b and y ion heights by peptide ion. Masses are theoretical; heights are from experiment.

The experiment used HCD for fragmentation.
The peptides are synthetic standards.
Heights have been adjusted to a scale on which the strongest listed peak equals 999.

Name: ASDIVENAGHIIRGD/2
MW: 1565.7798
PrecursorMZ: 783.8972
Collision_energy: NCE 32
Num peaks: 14
134.045 70 y1
274.103 989 b3
347.167 290 y3
387.187 509 b4
460.251 250 y4
573.336 220 y5
590.807 240 y11++
647.349 120 y12++
710.394 180 y6
767.416 639 y7
838.453 270 y8
952.496 519 y9
1081.538 999 y10
1180.607 539 y11

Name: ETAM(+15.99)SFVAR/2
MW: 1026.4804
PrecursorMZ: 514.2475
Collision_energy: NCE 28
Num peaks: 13
175.119 120 y1
231.098 70 b2
246.156 300 y2
302.135 30 b3
345.224 290 y3
363.684 140 y6++
399.202 130 y7++
449.726 50 y8++
492.293 310 y4
579.325 999 y5
726.360 280 y6
797.397 270 y7
898.445 20 y8

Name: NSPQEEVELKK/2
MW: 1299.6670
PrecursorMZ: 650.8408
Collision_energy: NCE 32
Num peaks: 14
147.113 90 y1
202.082 120 b2
275.208 70 y2
299.135 30 b3
388.292 60 y3
501.777 30 y8++
517.334 60 y4
550.303 999 y9++
593.819 100 y10++
616.403 50 y5
745.445 70 y6
874.488 190 y7
1002.547 90 y8
1099.599 260 y9

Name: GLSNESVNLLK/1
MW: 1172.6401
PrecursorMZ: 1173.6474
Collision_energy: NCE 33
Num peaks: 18
147.113 70 y1
171.113 50 b2
258.145 30 b3
260.197 200 y2
372.188 30 b4
373.281 150 y3
487.324 999 y4
501.230 300 b5
586.392 310 y5
588.262 150 b6
673.424 450 y6
687.331 190 b7
801.374 210 b8
802.467 120 y7
914.458 509 b9
916.510 150 y8
1003.542 150 y9
1027.542 110 b10

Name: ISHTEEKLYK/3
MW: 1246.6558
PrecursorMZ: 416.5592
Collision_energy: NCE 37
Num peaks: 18
147.113 949 y1
201.123 100 b2
276.181 60 y4++
310.176 999 y2
338.182 90 b3
340.703 10 y5++
413.209 50 b7++
423.260 410 y3
439.230 40 b4
455.748 50 y7++
524.277 110 y8++
551.355 170 y4
567.793 90 y9++
680.398 130 y5
697.315 30 b6
809.440 140 y6
825.410 100 b7
910.488 330 y7